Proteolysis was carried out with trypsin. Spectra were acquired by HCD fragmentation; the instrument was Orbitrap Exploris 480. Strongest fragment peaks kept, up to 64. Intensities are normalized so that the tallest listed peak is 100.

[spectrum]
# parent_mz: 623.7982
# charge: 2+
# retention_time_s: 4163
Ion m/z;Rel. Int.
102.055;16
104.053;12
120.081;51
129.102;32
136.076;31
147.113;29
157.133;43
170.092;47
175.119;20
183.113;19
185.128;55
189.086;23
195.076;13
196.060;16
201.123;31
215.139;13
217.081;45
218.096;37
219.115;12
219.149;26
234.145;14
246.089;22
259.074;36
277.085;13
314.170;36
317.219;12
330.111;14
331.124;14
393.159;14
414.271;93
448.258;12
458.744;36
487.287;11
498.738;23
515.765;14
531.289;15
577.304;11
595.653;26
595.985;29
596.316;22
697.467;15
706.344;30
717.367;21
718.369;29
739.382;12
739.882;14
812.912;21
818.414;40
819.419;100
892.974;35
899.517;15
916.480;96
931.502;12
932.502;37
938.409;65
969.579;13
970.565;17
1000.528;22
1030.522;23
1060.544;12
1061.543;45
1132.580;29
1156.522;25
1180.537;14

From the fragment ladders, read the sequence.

Charge 2+ and m/z 623.7982 put the neutral mass of the precursor at 1245.582 Da.

y series from the C-terminal end, starting value H2O + H+ (19.018):
y1 147.113: +128.095 = K
y3 317.219: +170.106 = a gap that may be A + V, or G + L/I (this step gives no order)
y4 448.258: +131.039 = M
y5 577.304: +129.046 = E
y6 706.344: +129.040 = E
y7 819.419: +113.075 = L/I
y8 916.480: +97.061 = P
y9 1030.522: +114.042 = N
The gap from the last y ion to the whole peptide (MH+) is 216.07, which corresponds to a gap that may be D + T, or E + S (this step gives no order)

b series, reading in from the N-terminus, initial value a proton (1.007):
b2 217.081: +216.074 = a gap that may be D + T, or E + S (this step gives no order)
b3 331.124: +114.043 = N

Putting the steps together: <216.074>NPLEEM<170.106>K. This is not a full sequence. Read L as L or I.

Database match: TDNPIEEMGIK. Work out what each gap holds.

- TD: calculated 216.075, observed 216.074
- GI: calculated 170.106, observed 170.106
The whole peptide comes to 1245.591 Da, against 1245.582 measured.

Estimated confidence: 0.90
Explained peaks:
  819.419 y7+
  916.480 y8+
  217.081 b2+
  458.744 y8++
  129.102 y1-H2O+
  706.344 y6+
  147.113 y1+
  1030.522 y9+
  189.086 a2+
  102.055 imm(E)
  331.124 b3+
  515.765 y9++
  317.219 y3+
  104.053 imm(M)
  448.258 y4+
  577.304 y5+
Probable co-eluting peptide: IAEITWEQVR (2+), giving y1+ 175.119, b2+ 185.128, b3+ 314.170, y4+ 531.289, y5+ 717.367, y6+ 818.414, y7+ 931.502, y8+ 1060.544